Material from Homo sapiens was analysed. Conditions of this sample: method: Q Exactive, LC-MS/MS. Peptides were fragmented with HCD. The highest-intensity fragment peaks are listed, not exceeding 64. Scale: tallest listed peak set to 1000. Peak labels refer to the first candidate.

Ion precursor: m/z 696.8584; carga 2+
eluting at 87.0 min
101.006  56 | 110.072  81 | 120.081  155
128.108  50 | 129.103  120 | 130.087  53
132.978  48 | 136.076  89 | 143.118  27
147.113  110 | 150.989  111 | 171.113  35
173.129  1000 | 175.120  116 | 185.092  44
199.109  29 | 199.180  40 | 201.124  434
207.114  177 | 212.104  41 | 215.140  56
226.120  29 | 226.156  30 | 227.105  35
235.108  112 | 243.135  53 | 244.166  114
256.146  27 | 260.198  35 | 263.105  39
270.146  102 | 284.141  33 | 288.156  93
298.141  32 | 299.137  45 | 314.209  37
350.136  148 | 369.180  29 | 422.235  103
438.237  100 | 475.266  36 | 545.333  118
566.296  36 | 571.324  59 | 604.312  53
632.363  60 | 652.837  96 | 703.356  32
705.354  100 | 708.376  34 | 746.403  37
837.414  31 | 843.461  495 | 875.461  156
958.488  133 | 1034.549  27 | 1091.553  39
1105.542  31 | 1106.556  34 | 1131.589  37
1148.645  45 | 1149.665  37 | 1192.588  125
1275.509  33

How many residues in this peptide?
Length: 13 residues.

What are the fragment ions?
147.113 [y1 +K], 260.198 [y2 +L], 545.333 [y5 +PST], 632.363 [y6 +S], 746.403 [y7 +N], 843.461 [y8 +P], 422.235 [y8^2], 958.488 [y9 +D], 1192.588 [y11 +SF], 201.124 [b2 +SI], 288.156 [b3 +S], 129.103 [y1-H2O], 130.087 [y1-NH3], 270.146 [b3-H2O], 173.129 [a2], 185.092 [int(SP)], 207.114 [int(SF-CO)], 212.104 [int(PN)], 215.140 [int(TL)], 235.108 [int(SF)], 263.105 [int(FD)], 299.137 [int(PNS)], 350.136 [int(SFD)], 120.081 [imm. F]

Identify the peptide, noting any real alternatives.
SISFDPNSPSTLK (99%)

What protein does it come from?
UDP-glucuronosyltransferase 2B4 (UGT2B4, P06133), residues 61 to 73.